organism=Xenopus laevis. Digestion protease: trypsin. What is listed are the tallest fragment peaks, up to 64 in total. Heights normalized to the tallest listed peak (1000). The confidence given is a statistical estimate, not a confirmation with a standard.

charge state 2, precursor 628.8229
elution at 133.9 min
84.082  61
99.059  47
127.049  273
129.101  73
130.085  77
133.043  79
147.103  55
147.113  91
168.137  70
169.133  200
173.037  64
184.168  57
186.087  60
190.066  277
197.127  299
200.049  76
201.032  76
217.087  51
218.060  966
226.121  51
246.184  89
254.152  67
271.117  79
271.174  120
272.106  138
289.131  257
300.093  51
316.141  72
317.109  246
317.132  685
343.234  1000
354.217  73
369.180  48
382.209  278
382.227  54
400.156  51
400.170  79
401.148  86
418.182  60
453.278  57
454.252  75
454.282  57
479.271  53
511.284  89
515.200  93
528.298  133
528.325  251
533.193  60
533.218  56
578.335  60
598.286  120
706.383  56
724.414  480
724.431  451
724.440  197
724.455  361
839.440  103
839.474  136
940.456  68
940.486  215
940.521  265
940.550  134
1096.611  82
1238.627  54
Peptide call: C(+57.02)GVTDPVGQPVK - secure, 99%
Modifications: carbamidomethylation on C1
Theoretical neutral mass: 1255.6231 Da
Intensity explained: 65%
Bonds covered: 9 of 11
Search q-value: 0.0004
Residues whose order the peaks leave open: P6-V7, G8-Q9
Peak labels: 147.113 is y1; 246.184 is y2; 343.234 is y3; 528.325 is y5; 724.431 is y7; 839.474 is y8; 940.521 is y9; 1096.611 is y11; 218.060 is b2; 317.132 is b3; 418.182 is b4; 533.193 is b5; 129.101 is y1-H2O; 130.085 is y1-NH3; 454.252 is y4-NH3; 511.284 is y5-NH3; 354.217 is y7-NH3++; 200.049 is b2-H2O; 400.170 is b4-H2O; 515.200 is b5-H2O; 133.043 is a1; 190.066 is a2; 289.131 is a3; 169.133 is internal PV-CO; 186.087 is internal GQ; 197.127 is internal PV; 217.087 is internal TD; 226.121 is internal QP; 254.152 is internal PVG; 369.180 is internal DPVG; 382.209 is internal PVGQ; 479.271 is internal PVGQP; 578.335 is internal PVGQPV; 84.082 is imm. K-NH3